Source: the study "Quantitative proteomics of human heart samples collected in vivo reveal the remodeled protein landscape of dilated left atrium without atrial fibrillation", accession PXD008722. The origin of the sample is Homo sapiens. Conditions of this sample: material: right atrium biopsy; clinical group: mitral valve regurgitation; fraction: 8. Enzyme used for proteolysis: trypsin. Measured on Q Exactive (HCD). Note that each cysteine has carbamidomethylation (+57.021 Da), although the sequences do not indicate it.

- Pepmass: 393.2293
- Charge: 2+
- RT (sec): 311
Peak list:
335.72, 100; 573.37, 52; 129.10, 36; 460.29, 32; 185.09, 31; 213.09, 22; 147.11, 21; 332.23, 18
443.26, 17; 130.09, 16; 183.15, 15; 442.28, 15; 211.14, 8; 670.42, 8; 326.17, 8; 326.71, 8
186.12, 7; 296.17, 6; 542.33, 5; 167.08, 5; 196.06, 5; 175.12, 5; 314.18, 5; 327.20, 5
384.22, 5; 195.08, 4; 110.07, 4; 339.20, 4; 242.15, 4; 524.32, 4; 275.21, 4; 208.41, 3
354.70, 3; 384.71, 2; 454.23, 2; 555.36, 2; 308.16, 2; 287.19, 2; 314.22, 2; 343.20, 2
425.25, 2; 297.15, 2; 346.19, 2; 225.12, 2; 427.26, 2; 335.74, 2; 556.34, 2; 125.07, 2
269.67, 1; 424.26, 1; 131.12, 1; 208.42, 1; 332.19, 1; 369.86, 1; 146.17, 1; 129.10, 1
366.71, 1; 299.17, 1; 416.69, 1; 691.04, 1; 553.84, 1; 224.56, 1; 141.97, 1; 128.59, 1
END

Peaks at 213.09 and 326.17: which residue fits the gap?
The difference is 113.08, which corresponds to leucine or isoleucine (L/I), residue mass 113.08.

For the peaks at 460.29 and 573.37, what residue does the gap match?
gap=113.08; residue=leucine or isoleucine (L/I); residue mass=113.08

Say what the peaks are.
y1 +K 147.11
y2 +K 275.21
y3 +G 332.23
y4 +Q 460.29
y5 +L 573.37
y5 2+ 287.19
y6 +P 670.42
y6 2+ 335.72
b2 +DP 213.09
b3 +L 326.17
b4 +Q 454.23
y1-H2O 129.10
y1-NH3 130.09
y3-H2O 314.22
y4-H2O 442.28
y4-NH3 443.26
y5-NH3 556.34
y6-NH3 2+ 327.20
b2-H2O 195.08
b3-H2O 308.16
a2 185.09
parent-H2O 2+ 384.22
parent-NH3 2+ 384.71
int. PL-CO 183.15
int. GK 186.12
int. PL 211.14
int. LQ 242.15
int. LQG 299.17
int. QGK 314.18
int. PLQ 339.20
int. LQGK 427.26
int. PLQGK 524.32

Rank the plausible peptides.
DPLQGKK
Probability: 99%

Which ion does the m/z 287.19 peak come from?
For m/z 287.19, the assignment is y5 2+: the last 5 residues (LQGKK), charge 2+.

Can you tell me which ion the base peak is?
What appears at m/z 335.72 is y6 2+, namely the last 6 residues (PLQGKK), charge 2+.